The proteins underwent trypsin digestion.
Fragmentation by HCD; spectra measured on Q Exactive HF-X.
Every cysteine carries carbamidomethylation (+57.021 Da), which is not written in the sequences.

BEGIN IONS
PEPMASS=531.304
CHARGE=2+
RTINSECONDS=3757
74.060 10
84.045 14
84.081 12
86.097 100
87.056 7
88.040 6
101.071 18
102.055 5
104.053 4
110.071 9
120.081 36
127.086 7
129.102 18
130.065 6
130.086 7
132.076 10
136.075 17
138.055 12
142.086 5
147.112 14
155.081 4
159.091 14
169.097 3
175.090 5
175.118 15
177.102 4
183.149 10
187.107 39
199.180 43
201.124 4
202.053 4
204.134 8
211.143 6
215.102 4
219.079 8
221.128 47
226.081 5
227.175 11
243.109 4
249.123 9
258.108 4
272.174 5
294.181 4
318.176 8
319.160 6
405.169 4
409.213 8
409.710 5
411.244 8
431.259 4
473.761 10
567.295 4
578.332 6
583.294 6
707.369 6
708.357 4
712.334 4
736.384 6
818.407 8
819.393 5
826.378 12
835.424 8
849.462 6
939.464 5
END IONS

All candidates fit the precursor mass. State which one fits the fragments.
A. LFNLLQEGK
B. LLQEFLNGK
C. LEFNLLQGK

B, sequence LLQEFLNGK.

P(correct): 99%
Annotation: 84.045 is E-H2O immonium | 84.081 is K-NH3 immonium | 86.097 is L/I immonium | 87.056 is N immonium | 101.071 is Q immonium | 102.055 is E immonium | 120.081 is F immonium | 129.102 is y1-H2O+ | 130.086 is y1-NH3+ | 147.112 is y1+ | 187.107 is y2-NH3+ | 199.180 is a2+ | 204.134 is y2+ | 227.175 is b2+ | 258.108 is internal QE | 318.176 is y3+ | 409.213 is y7-H2O++ | 409.710 is y7-NH3++ | 431.259 is y4+ | 578.332 is y5+ | 707.369 is y6+ | 818.407 is y7-NH3+ | 835.424 is y7+